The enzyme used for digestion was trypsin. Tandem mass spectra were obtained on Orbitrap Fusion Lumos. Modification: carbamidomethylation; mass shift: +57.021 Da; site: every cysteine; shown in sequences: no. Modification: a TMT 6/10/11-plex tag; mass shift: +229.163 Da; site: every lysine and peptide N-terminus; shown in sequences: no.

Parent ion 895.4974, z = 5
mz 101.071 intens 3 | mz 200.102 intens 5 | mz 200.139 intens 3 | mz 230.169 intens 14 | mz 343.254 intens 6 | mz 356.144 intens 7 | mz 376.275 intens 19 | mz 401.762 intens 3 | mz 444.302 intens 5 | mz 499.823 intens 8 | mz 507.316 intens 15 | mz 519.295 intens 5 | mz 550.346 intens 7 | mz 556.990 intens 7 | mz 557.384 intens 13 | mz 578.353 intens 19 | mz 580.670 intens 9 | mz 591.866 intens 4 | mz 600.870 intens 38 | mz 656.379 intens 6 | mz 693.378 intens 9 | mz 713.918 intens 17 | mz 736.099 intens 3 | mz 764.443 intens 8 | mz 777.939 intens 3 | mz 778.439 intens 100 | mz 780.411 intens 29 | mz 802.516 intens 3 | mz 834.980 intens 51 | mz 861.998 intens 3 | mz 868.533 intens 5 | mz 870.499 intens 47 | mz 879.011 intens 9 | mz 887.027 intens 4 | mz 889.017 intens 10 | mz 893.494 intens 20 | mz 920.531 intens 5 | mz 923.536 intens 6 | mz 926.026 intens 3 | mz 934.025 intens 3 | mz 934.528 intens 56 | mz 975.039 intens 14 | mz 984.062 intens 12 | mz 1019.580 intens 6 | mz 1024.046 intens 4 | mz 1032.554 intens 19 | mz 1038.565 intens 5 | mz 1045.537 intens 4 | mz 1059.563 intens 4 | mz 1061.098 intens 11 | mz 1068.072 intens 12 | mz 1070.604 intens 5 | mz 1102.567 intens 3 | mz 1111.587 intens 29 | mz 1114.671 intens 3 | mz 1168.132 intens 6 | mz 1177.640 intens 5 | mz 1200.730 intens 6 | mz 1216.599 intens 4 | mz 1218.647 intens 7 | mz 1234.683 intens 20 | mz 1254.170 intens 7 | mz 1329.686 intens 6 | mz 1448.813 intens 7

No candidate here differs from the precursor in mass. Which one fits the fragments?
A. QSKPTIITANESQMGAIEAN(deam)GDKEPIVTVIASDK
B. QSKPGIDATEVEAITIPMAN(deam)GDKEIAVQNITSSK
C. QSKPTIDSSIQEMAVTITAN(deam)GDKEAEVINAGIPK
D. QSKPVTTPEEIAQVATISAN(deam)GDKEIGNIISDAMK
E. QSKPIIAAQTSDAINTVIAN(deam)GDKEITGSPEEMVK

Best fit: D
Matched b and y ions per candidate: 3 for A, 4 for B, 3 for C, 29 for D and 3 for E.

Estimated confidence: high, 95%
What each peak is: 778.44 [b10^2], 934.53 [b13^2], 834.98 [b11^2], 870.50 [b12^2], 600.87 [b7^2], 780.41 [y5], 1111.59 [y17^2], 893.49 [y6], 1032.55 [y15^2], 578.35 [y3], 376.28 [y1], 713.92 [b9^2], 507.32 [y2], 230.17 [cleaved tag], 975.04 [y14^2], 1068.07 [y16^2], 984.06 [b14^2], 1061.10 [b16-H2O^2], 889.02 [y12^2], 693.38 [y4], 499.82 [b5^2], 356.14 [int. PEE], 1218.65 [y19^2], 550.35 [b6^2], 1254.17 [y20^2], 1168.13 [y18^2], 1019.58 [b15^2], 1200.73 [b7], 200.10 [int. AQ], 1177.64 [y9], 591.87 [b7-H2O^2], 1024.05 [y15-NH3^2], 1059.56 [y26^3], 101.07 [Q immonium], 802.52 [b3], 401.76 [b3^2]